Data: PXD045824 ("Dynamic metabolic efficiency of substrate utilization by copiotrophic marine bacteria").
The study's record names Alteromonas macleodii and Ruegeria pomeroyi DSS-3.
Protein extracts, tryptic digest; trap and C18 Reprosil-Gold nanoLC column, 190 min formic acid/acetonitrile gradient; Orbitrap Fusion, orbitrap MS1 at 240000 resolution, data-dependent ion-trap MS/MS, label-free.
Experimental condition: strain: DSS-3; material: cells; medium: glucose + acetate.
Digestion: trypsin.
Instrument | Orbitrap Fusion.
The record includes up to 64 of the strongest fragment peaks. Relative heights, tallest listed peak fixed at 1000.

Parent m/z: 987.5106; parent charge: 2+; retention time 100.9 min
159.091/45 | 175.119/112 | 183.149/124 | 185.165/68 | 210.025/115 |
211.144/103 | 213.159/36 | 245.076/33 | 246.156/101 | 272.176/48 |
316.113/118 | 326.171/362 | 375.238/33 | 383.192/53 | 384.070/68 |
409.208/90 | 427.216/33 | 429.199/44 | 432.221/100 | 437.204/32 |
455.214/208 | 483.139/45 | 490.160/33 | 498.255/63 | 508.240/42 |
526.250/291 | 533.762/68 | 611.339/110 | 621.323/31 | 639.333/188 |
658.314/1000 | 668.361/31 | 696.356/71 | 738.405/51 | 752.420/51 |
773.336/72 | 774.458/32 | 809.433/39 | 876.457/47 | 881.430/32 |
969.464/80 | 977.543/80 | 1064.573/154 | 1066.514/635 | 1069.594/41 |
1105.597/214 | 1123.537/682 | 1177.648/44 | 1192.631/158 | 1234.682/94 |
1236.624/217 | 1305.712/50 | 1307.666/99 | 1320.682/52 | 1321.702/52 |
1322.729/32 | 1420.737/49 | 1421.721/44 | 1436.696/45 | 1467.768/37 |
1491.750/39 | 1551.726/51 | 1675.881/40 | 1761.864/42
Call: LVPLDEALGPPVDPEGEAR
Confidence: secure, 99%
Lower-ranked matches: none in contention
Molecular formula: C87H140N22O30 | Mass error: -2.0 ppm | Intensity explained: 70% | Cleavages seen: 13 of 18 | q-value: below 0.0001 | Source protein: Uncharacterized protein (SPO1735, Q5LSN2) | Protein's organism: Ruegeria pomeroyi | Neutral mass: 1973.007 Da | Stretches of unproven order: L1-V2, P3-L4, P11-V12, P14-E15, G16-E17
Marked peaks: 175.119 y1, 246.156 y2, 432.221 y4, 658.314 y6, 773.336 y7, 969.464 y9, 1066.514 y10, 533.762 y10++, 1123.537 y11, 1236.624 y12, 1307.666 y13, 1436.696 y14, 1551.726 y15, 1761.864 y17, 881.430 y17++, 213.159 b2, 738.405 b7, 185.165 a2, 183.149 internal PL-CO, 211.144 internal PL, 245.076 internal DE, 316.113 internal DEA, 326.171 internal PLD, 409.208 internal PPVD, 429.199 internal LDEA, 455.214 internal PLDE, 526.250 internal PLDEA, 639.333 internal PLDEAL